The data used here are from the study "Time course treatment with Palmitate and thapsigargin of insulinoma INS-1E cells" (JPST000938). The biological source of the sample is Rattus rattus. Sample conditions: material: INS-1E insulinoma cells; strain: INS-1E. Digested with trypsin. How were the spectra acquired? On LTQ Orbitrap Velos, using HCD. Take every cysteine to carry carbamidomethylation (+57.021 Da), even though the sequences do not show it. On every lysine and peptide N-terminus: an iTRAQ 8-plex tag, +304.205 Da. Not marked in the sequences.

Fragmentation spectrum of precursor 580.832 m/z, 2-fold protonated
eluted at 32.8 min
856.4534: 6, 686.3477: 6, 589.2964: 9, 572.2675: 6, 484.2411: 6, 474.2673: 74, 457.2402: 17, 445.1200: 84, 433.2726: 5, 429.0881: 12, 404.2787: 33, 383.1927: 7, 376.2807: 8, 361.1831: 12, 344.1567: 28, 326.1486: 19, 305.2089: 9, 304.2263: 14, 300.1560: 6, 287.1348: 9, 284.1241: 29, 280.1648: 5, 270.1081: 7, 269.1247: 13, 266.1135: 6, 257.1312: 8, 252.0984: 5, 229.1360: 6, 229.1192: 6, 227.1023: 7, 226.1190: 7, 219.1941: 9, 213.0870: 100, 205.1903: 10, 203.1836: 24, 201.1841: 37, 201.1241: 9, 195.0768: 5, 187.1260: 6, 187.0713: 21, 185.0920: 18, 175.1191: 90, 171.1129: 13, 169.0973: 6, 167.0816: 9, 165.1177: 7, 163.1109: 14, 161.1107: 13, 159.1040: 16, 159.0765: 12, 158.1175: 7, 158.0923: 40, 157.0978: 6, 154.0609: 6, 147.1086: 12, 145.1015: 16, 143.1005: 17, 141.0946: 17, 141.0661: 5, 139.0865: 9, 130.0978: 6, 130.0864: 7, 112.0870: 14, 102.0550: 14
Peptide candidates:
#1 VAPDLGER 99%
Mods: only the fixed ones
Intensity explained: 38%
Cleavages seen: 6 of 7
From protein: BTB/POZ domain-containing protein KCTD1 (Kctd1, Q8R4G8)
Location: 147-154
Measured neutral mass: 1159.649 Da
Assigned peaks:
856.4534: 6 unknown, 686.3477: 6 y6, 589.2964: 9 y5, 572.2675: 6 y5-NH3, 484.2411: 6 unknown, 474.2673: 74 y4, 457.2402: 17 y4-NH3, 445.1200: 84 unknown, 433.2726: 5 unknown, 429.0881: 12 unknown, 404.2787: 33 b1, 383.1927: 7 internal PDLG, 376.2807: 8 unknown, 361.1831: 12 y3, 344.1567: 28 y3-NH3, 326.1486: 19 unknown, 305.2089: 9 cleaved tag, 304.2263: 14 unknown, 300.1560: 6 internal LGE, 287.1348: 9 y2-NH3, 284.1241: 29 internal APD, 280.1648: 5 unknown, 270.1081: 7 unknown, 269.1247: 13 unknown, 266.1135: 6 unknown, 257.1312: 8 unknown, 252.0984: 5 unknown, 229.1360: 6 unknown, 229.1192: 6 unknown, 227.1023: 7 unknown, 226.1190: 7 unknown, 219.1941: 9 unknown, 213.0870: 100 unknown, 205.1903: 10 unknown, 203.1836: 24 unknown, 201.1841: 37 unknown, 201.1241: 9 unknown, 195.0768: 5 unknown, 187.1260: 6 unknown, 187.0713: 21 unknown, 185.0920: 18 unknown, 175.1191: 90 y1, 171.1129: 13 unknown, 169.0973: 6 unknown, 167.0816: 9 unknown, 165.1177: 7 unknown, 163.1109: 14 unknown, 161.1107: 13 unknown, 159.1040: 16 unknown, 159.0765: 12 unknown, 158.1175: 7 unknown, 158.0923: 40 y1-NH3, 157.0978: 6 unknown, 154.0609: 6 unknown, 147.1086: 12 unknown, 145.1015: 16 unknown, 143.1005: 17 unknown, 141.0946: 17 unknown, 141.0661: 5 unknown, 139.0865: 9 unknown, 130.0978: 6 unknown, 130.0864: 7 unknown, 112.0870: 14 imm(R-NH3), 102.0550: 14 imm(E)